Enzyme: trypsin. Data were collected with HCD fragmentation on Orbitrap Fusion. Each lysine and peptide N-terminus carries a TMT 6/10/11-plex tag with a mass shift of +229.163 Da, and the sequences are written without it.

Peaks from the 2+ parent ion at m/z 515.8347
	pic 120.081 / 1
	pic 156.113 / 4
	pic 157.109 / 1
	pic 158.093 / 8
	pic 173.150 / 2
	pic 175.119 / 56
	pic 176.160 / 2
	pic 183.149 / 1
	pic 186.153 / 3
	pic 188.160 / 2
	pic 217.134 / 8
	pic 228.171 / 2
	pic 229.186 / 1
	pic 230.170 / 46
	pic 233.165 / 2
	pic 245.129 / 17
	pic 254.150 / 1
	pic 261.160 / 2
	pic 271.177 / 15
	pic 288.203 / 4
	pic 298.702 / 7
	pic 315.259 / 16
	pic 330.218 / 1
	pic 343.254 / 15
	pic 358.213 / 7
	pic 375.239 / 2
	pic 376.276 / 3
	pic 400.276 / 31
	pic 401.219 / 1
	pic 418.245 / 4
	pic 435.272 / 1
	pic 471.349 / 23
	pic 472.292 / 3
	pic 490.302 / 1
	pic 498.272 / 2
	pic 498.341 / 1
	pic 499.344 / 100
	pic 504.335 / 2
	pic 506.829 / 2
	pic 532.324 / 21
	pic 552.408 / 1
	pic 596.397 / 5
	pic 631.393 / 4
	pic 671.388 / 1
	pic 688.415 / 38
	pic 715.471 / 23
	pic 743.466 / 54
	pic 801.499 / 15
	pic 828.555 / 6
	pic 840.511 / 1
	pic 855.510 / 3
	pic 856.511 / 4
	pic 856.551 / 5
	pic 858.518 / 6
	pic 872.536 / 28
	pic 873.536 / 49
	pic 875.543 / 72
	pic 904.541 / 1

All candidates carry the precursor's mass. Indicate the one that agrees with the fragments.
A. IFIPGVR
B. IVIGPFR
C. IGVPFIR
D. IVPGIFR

The peptide is IGVPFIR (C). b and y ion matches: 5 for A, 4 for B, 12 for C and 6 for D.

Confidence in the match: high
Fragment ions: imm. F = 120.081, y1-H2O = 157.109, y1-NH3 = 158.093, y1 = 175.119, PF-CO internal = 217.134, intact tag = 230.170, FI-CO internal = 233.165, PF internal = 245.129, GVP internal = 254.150, FI internal = 261.160, y2-NH3 = 271.177, y2 = 288.203, a1 = 315.259, b1 = 343.254, PFI internal = 358.213, b2 = 400.276, GVPF internal = 401.219, y3-NH3 = 418.245, y3 = 435.272, a3 = 471.349, b3 = 499.344, parent-H2O²⁺ = 506.829, y4 = 532.324, b4 = 596.397, y5 = 631.393, y6-NH3 = 671.388, y6 = 688.415, a5 = 715.471, b5 = 743.466, a6 = 828.555, b6 = 856.551